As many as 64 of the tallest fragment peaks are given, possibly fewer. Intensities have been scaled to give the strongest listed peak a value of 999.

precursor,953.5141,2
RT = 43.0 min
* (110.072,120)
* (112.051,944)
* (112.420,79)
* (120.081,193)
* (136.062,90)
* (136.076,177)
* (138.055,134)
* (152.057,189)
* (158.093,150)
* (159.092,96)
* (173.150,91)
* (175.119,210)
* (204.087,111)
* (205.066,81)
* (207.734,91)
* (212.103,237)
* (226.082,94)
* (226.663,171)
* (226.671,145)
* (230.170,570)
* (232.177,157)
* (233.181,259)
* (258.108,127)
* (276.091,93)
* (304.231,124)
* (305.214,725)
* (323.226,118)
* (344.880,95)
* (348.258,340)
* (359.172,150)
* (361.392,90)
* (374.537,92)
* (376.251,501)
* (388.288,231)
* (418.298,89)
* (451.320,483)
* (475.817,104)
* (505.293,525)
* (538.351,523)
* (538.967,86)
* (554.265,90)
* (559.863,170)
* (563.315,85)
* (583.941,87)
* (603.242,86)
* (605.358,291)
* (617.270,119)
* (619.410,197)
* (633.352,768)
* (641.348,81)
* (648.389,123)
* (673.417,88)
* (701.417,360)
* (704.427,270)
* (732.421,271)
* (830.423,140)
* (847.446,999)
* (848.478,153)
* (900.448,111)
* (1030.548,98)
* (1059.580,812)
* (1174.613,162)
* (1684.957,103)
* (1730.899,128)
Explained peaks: 451.320 [y1 +K(+304.21)]; 538.351 [y2 +S]; 701.417 [y3 +Y]; 848.478 [y4 +F]; 1059.580 [y6 +PN]; 1174.613 [y7 +D]; 376.251 [b1 +(+304.21)-A]; 505.293 [b2 +E]; 633.352 [b3 +Q]; 732.421 [b4 +V]; 847.446 [b5 +D]; 830.423 [b5-NH3]; 348.258 [a1]; 605.358 [a3]; 704.427 [a4]; 212.103 [internal-PN]; 258.108 [internal-EQ]; 359.172 [internal-PNF]; 120.081 [Imm-F]; 136.076 [Imm-Y]; 305.214 [tag ion]
Candidate: (+304.21)-AEQVDPNFYSK(+304.21) (secure)
Molecular formula: C74[13C]14H134N16[15N]4O26; Cleavages seen: 9 of 10; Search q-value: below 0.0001; Organism: Homo sapiens

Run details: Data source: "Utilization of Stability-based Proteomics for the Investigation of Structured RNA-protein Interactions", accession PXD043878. The sample was sourced from Homo sapiens. Sample conditions: strain: LNCaP; material: nuclear lysate. The digesting enzyme was trypsin. Instrument used: Orbitrap Exploris 480. Fragmentation used: HCD.